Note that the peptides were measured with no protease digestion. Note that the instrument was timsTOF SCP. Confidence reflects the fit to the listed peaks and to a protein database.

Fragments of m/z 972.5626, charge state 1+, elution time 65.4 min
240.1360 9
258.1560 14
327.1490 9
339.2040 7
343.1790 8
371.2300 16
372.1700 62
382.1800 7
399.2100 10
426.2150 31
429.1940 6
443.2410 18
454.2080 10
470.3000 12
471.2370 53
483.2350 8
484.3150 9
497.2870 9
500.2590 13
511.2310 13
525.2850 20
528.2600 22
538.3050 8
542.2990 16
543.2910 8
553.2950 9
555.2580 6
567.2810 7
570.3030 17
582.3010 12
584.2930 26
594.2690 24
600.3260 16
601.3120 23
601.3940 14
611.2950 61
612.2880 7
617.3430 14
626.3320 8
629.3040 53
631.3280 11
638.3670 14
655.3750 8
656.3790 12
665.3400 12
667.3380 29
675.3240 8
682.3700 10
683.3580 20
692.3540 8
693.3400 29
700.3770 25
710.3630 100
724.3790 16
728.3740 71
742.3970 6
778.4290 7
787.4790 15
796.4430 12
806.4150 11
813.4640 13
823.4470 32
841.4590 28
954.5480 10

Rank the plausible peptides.
GQWVGTVLL - 98%

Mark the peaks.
{"b7-H2O": 710.3630, "b7": 728.3740, "b3": 372.1700, "b6-H2O": 611.2950, "b4": 471.2370, "b6": 629.3040, "b8-H2O": 823.4470, "b8": 841.4590, "a7": 700.3770, "a6": 601.3120, "b5": 528.2600, "a4": 443.2410, "int(GTVL)": 371.2300, "y7": 787.4790, "y6": 601.3940, "b5-NH3": 511.2310, "a5": 500.2590, "a8": 813.4640, "b4-NH3": 454.2080, "parent-H2O": 954.5480, "y5-H2O": 484.3150, "int(WVG)": 343.1790, "b6-NH3": 612.2880}

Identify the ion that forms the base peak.
m/z 710.3630 is assigned as b7-H2O, that is, the first 7 residues (GQWVGTV), charge 1+ after loss of water.

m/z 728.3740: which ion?
It is b7 at m/z 728.3740: the first 7 residues (GQWVGTV), charge 1+.

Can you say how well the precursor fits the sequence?
The theoretical m/z is 972.5513, which gives an error of +11.6 ppm.